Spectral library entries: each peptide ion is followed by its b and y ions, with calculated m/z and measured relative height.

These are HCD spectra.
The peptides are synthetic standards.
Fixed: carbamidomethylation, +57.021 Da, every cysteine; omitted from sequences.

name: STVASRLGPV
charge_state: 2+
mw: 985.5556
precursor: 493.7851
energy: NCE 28
peaks:
  - mz: 118.086
    intensity: 1
    ion: "y1"
  - mz: 189.087
    intensity: 25
    ion: "b2"
  - mz: 215.139
    intensity: 11
    ion: "y2"
  - mz: 272.160
    intensity: 5
    ion: "y3"
  - mz: 288.155
    intensity: 6
    ion: "b3"
  - mz: 359.193
    intensity: 3
    ion: "b4"
  - mz: 385.245
    intensity: 1
    ion: "y4"
  - mz: 399.745
    intensity: 8
    ion: "y8^2"
  - mz: 541.346
    intensity: 5
    ion: "y5"
  - mz: 602.326
    intensity: 5
    ion: "b6"
  - mz: 628.378
    intensity: 41
    ion: "y6"
  - mz: 699.415
    intensity: 100
    ion: "y7"
  - mz: 715.410
    intensity: 3
    ion: "b7"
  - mz: 772.431
    intensity: 10
    ion: "b8"
  - mz: 798.483
    intensity: 58
    ion: "y8"

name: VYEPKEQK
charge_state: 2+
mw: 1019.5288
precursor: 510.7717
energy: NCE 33
peaks:
  - mz: 147.113
    intensity: 21
    ion: "y1"
  - mz: 263.139
    intensity: 35
    ion: "b2"
  - mz: 275.171
    intensity: 8
    ion: "y2"
  - mz: 315.184
    intensity: 8
    ion: "y5^2"
  - mz: 392.182
    intensity: 5
    ion: "b3"
  - mz: 404.214
    intensity: 12
    ion: "y3"
  - mz: 461.237
    intensity: 12
    ion: "y7^2"
  - mz: 532.309
    intensity: 10
    ion: "y4"
  - mz: 629.362
    intensity: 100
    ion: "y5"
  - mz: 746.372
    intensity: 4
    ion: "b6"
  - mz: 758.404
    intensity: 27
    ion: "y6"
  - mz: 921.468
    intensity: 23
    ion: "y7"

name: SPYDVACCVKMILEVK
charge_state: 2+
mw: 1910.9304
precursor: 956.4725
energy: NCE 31
peaks:
  - mz: 147.113
    intensity: 50
    ion: "y1"
  - mz: 185.092
    intensity: 33
    ion: "b2"
  - mz: 246.181
    intensity: 72
    ion: "y2"
  - mz: 348.155
    intensity: 15
    ion: "b3"
  - mz: 375.224
    intensity: 41
    ion: "y3"
  - mz: 463.182
    intensity: 100
    ion: "b4"
  - mz: 488.308
    intensity: 38
    ion: "y4"
  - mz: 562.251
    intensity: 58
    ion: "b5"
  - mz: 633.288
    intensity: 13
    ion: "b6"
  - mz: 675.851
    intensity: 12
    ion: "y11^2"
  - mz: 725.385
    intensity: 35
    ion: "y12^2"
  - mz: 732.432
    intensity: 9
    ion: "y6"
  - mz: 782.898
    intensity: 42
    ion: "y13^2"
  - mz: 833.885
    intensity: 11
    ion: "b14^2"
  - mz: 864.430
    intensity: 14
    ion: "y14^2"
  - mz: 912.956
    intensity: 14
    ion: "y15^2"
  - mz: 1119.626
    intensity: 33
    ion: "y9"
  - mz: 1279.657
    intensity: 19
    ion: "y10"
  - mz: 1350.694
    intensity: 88
    ion: "y11"
  - mz: 1424.637
    intensity: 19
    ion: "b12"
  - mz: 1449.763
    intensity: 33
    ion: "y12"
  - mz: 1564.790
    intensity: 12
    ion: "y13"

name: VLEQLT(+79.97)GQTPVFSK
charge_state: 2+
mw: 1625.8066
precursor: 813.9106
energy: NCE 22
peaks:
  - mz: 147.113
    intensity: 16
    ion: "y1"
  - mz: 213.160
    intensity: 20
    ion: "b2"
  - mz: 234.145
    intensity: 38
    ion: "y2"
  - mz: 342.202
    intensity: 18
    ion: "b3"
  - mz: 381.213
    intensity: 35
    ion: "y3"
  - mz: 470.261
    intensity: 30
    ion: "b4"
  - mz: 577.334
    intensity: 51
    ion: "y5"
  - mz: 583.345
    intensity: 56
    ion: "b5"
  - mz: 643.313
    intensity: 16
    ion: "y11^2"
  - mz: 707.834
    intensity: 46
    ion: "y12^2"
  - mz: 764.376
    intensity: 31
    ion: "y13^2"
  - mz: 1044.476
    intensity: 100
    ion: "y9"
  - mz: 1147.539
    intensity: 11
    ion: "b10"
  - mz: 1157.560
    intensity: 28
    ion: "y10"
  - mz: 1246.608
    intensity: 18
    ion: "b11"
  - mz: 1393.676
    intensity: 12
    ion: "b12"

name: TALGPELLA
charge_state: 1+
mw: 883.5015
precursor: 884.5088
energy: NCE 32
peaks:
  - mz: 173.092
    intensity: 48
    ion: "b2"
  - mz: 203.139
    intensity: 10
    ion: "y2"
  - mz: 286.176
    intensity: 25
    ion: "b3"
  - mz: 316.223
    intensity: 15
    ion: "y3"
  - mz: 343.198
    intensity: 33
    ion: "b4"
  - mz: 440.250
    intensity: 20
    ion: "b5"
  - mz: 542.318
    intensity: 100
    ion: "y5"
  - mz: 569.293
    intensity: 87
    ion: "b6"
  - mz: 599.340
    intensity: 33
    ion: "y6"
  - mz: 682.377
    intensity: 100
    ion: "b7"
  - mz: 712.424
    intensity: 33
    ion: "y7"
  - mz: 795.461
    intensity: 32
    ion: "b8"

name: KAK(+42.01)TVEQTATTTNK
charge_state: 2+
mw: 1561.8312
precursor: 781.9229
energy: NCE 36
peaks:
  - mz: 147.113
    intensity: 39
    ion: "y1"
  - mz: 200.139
    intensity: 18
    ion: "b2"
  - mz: 261.156
    intensity: 100
    ion: "y2"
  - mz: 362.203
    intensity: 71
    ion: "y3"
  - mz: 370.245
    intensity: 65
    ion: "b3"
  - mz: 463.251
    intensity: 61
    ion: "y4"
  - mz: 464.759
    intensity: 18
    ion: "b8^2"
  - mz: 471.293
    intensity: 33
    ion: "b4"
  - mz: 500.277
    intensity: 12
    ion: "b9^2"
  - mz: 550.801
    intensity: 6
    ion: "b10^2"
  - mz: 564.299
    intensity: 55
    ion: "y5"
  - mz: 570.361
    intensity: 49
    ion: "b5"
  - mz: 635.336
    intensity: 39
    ion: "y6"
  - mz: 699.404
    intensity: 35
    ion: "b6"
  - mz: 736.384
    intensity: 45
    ion: "y7"
  - mz: 827.462
    intensity: 43
    ion: "b7"
  - mz: 864.442
    intensity: 27
    ion: "y8"
  - mz: 928.510
    intensity: 31
    ion: "b8"
  - mz: 993.485
    intensity: 67
    ion: "y9"
  - mz: 999.547
    intensity: 29
    ion: "b9"
  - mz: 1092.553
    intensity: 41
    ion: "y10"
  - mz: 1100.595
    intensity: 12
    ion: "b10"
  - mz: 1193.601
    intensity: 59
    ion: "y11"
  - mz: 1201.642
    intensity: 6
    ion: "b11"
  - mz: 1363.706
    intensity: 18
    ion: "y12"
  - mz: 1416.733
    intensity: 4
    ion: "b13"
  - mz: 1434.743
    intensity: 20
    ion: "y13"